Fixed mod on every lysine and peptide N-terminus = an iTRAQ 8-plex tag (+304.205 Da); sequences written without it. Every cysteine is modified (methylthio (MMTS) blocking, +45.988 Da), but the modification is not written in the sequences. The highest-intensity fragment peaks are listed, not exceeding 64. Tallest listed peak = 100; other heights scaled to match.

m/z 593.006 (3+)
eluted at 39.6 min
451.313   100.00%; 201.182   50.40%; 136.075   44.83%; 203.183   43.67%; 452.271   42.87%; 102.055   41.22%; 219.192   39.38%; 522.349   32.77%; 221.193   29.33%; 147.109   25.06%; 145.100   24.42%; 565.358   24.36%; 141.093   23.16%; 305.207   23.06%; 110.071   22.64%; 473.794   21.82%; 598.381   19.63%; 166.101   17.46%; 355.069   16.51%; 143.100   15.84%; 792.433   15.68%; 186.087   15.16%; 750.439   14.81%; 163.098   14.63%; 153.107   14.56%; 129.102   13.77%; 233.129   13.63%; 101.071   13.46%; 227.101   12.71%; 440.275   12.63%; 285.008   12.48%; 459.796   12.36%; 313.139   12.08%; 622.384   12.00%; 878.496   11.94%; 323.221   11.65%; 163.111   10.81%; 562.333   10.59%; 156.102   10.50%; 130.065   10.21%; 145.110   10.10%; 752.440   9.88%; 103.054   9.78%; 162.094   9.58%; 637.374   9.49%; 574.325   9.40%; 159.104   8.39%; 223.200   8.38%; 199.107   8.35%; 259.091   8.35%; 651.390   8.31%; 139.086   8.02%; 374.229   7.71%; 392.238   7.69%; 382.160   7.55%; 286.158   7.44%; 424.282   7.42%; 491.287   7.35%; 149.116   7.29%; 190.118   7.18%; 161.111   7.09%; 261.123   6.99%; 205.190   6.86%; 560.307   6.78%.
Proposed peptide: FIGQQFTEAK
Estimated probability: 99%
Alternative assignments: none found
Modified residues: only the fixed ones; Molecular formula: C68[13C]14H129N19[15N]2O22; Matched intensity: 31%; Backbone bonds with an ion: 9 of 9; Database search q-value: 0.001; Protein's organism: Trichinella pseudospiralis
Labelled peaks:
immonium Q: 101.071
immonium E: 102.055
cleaved tag: 305.207
a1: 424.282
y1: 451.313
b1: 452.271
y2: 522.349
b2: 565.358
b3: 622.384
y3: 651.390
b4: 750.439
y4: 752.440
b5: 878.496

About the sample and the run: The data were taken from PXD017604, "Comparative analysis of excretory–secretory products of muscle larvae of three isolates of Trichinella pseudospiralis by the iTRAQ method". The sample was sourced from Trichinella pseudospiralis. Sample conditions: material: excretory-secretory products of muscle larvae; time: muscle larva stage; isolates mixed: USA, Australia, Russia (2 channels each). Peptides were generated by digestion with trypsin. Measured on Q Exactive.